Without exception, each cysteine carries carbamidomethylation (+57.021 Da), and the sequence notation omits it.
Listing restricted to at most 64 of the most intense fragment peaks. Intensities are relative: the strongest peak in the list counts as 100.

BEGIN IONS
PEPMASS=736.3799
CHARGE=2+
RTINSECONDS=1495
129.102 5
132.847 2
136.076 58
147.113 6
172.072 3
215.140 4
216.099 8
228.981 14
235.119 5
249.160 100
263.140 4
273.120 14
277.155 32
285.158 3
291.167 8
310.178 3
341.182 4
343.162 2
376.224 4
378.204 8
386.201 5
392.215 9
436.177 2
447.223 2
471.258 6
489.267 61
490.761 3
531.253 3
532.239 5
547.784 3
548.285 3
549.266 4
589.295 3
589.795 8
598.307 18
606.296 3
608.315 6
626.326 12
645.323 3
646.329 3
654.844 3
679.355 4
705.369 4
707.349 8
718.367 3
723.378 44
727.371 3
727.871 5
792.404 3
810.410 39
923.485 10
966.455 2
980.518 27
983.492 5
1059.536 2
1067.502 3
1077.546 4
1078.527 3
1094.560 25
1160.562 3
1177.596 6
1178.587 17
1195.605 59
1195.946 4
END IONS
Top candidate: YLTNGLSPHPTGSK
Estimated probability: 0.99
Theoretical neutral mass: 1470.7467 Da
Error: -1.0 ppm
Explained intensity: 88%
Cleavages seen: 12 of 13
Precursor neutral mass: 1470.745 Da
Residues the ladder does not order: G12-S13
Labelled peaks:
- 249.160: a2
- 489.267: y5
- 1195.605: y12
- 136.076: immonium Y
- 723.378: y7
- 810.410: y8
- 277.155: b2
- 980.518: y10
- 1094.560: y11
- 598.307: y12++
- 1178.587: y12-NH3
- 273.120: int. TNG
- 626.326: y6
- 392.215: y4
- 216.099: int. TN
- 291.167: y3
- 378.204: b3
- 589.795: y12-NH3++
- 147.113: y1
- 1177.596: y12-H2O
- 608.315: y6-H2O
- 471.258: y5-H2O
- 235.119: int. PH
- 727.871: p-NH3++
- 983.492: b9
- 532.239: b5-NH3
- 386.201: int. LTNG
- 129.102: y1-H2O
- 215.140: int. LT
- 549.266: b5
- 705.369: y7-H2O
- 285.158: int. NGL
- 654.844: y13++
- 727.371: p-H2O++
- 531.253: b5-H2O
- 490.761: y10++
- 548.285: y11++ M+1
- 645.323: b6-NH3
- 792.404: y8-H2O
- 547.784: y11++
- 172.072: int. NG
- 343.162: int. PTGS

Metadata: Experimental condition: organism: Metallosphaera javensis; material: whole cells; treatment: none (host monoculture). Protease: trypsin. Which instrument and fragmentation? Orbitrap Exploris 480 and HCD.